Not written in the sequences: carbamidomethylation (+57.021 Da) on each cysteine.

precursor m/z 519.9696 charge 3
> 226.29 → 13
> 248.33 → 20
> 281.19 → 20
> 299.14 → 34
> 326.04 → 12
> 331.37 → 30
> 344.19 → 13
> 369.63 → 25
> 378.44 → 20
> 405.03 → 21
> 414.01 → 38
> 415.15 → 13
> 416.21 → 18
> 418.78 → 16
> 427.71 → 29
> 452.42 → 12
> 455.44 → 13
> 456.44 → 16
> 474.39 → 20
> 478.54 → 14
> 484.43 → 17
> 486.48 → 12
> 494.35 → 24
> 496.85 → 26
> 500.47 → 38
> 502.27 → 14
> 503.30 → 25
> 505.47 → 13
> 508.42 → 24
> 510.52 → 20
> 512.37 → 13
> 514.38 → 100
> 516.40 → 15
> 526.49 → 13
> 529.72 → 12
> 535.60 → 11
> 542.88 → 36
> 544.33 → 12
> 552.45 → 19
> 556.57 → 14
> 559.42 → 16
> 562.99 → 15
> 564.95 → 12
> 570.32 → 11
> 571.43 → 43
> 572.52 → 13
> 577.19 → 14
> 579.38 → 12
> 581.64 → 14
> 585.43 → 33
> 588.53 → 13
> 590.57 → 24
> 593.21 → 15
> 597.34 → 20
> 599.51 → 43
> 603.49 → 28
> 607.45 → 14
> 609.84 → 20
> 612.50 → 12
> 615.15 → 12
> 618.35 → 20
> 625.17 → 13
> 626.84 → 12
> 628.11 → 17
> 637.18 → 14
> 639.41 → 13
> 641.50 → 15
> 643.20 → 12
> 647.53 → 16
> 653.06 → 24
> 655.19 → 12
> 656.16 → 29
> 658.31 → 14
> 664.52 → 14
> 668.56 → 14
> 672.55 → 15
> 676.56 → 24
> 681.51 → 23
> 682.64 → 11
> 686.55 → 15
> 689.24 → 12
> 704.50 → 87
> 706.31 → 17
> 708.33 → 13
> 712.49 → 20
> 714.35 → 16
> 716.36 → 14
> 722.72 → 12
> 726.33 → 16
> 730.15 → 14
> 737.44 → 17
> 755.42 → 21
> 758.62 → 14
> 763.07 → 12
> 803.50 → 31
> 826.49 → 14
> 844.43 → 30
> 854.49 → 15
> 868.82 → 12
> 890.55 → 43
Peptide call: ARKASGPSVTELLTK [almost certain, 99%]
Monoisotopic mass: 1556.8886 Da
Error: -1.0 ppm
Intensity explained: 25%
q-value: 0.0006
From protein: Histone H1.4 (H1-4, A0A6J0T843)
Measured neutral mass: 1556.887 Da
Order not shown by the fragments: A1-G6, T14-K15
Peaks accounted for:
mz,ion
474.39,y_4
603.49,y_5
704.50,y_6
803.50,y_7
890.55,y_8
494.35,y_9++
571.43,b_6
755.42,b_8
378.44,b_8++
854.49,b_9
478.54,b_10++
542.88,b_11++
599.51,b_12++
656.16,b_13++
585.43,y_5-H2O
572.52,b_6 iso1

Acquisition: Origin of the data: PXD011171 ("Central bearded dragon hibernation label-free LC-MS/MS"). The material is from Pogona vitticeps. Proteolysis: trypsin. Run on Orbitrap Fusion Lumos. Fragments were measured at unit resolution, so match them within 0.5 m/z.